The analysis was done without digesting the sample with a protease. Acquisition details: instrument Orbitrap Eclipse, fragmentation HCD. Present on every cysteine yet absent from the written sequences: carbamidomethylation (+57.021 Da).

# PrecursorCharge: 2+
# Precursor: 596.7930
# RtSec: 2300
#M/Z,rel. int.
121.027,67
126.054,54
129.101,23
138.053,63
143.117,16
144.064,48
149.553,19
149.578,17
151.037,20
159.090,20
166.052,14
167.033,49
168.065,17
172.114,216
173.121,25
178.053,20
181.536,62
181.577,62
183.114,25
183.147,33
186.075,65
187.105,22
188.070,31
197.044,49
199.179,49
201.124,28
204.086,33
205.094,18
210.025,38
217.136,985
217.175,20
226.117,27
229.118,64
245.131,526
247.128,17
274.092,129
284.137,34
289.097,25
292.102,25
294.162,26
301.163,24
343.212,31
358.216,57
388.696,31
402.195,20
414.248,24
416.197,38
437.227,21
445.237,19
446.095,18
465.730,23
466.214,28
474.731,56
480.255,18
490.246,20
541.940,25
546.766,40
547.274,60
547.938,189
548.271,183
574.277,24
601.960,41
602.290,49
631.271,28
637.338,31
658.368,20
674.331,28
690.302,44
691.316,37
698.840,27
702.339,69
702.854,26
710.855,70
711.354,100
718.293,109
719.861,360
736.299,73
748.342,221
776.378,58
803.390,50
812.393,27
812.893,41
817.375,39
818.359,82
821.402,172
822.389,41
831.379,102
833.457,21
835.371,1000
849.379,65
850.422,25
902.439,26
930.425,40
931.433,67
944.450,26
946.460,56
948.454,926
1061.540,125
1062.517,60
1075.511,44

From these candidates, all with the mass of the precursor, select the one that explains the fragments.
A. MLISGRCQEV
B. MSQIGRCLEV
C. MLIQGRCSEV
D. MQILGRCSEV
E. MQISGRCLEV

A, peptide MLISGRCQEV. Matched b and y ions stand at 12 for A, 4 for B, 9 for C, 4 for D and 4 for E.

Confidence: confident
Explained peaks: 183.114 is int. IS-H2O, 201.124 is int. IS, 217.136 is a2, 229.118 is y2-H2O, 245.131 is b2, 247.128 is y2, 289.097 is int. CQ, 301.163 is int. SGR, 358.216 is b3, 414.248 is int. ISGR, 465.730 is y8-H2O^2, 466.214 is y8-NH3^2, 474.731 is y8^2, 658.368 is b6, 691.316 is y5, 748.342 is y6, 835.371 is y7, 931.433 is y8-NH3, 946.460 is b8, 948.454 is y8, 1061.540 is y9, 1075.511 is b9